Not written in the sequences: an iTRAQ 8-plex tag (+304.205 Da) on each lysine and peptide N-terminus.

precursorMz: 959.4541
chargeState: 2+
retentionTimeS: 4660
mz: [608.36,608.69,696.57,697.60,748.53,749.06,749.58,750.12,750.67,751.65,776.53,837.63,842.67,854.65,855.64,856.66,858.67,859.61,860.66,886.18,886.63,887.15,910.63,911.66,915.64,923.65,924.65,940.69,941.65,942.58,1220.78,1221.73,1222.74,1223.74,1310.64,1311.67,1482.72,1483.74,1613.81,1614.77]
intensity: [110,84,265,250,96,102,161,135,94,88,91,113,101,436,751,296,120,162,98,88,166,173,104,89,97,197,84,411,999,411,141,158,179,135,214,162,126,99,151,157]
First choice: MGDTYQNVSENAER
ID confidence: possible, 60%
Fragment annotation: 1310.64 y11; 1482.72 y13; 608.36 b3; 854.65 b5-H2O; 1311.67 y11 iso1; 1483.74 y13 iso1

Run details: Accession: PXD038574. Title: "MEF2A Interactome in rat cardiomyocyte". This one is from Rattus norvegicus. Protein digestion was performed with trypsin. Spectra from Orbitrap Fusion, fragmentation method CID. Fragment m/z values are accurate only to about 0.5.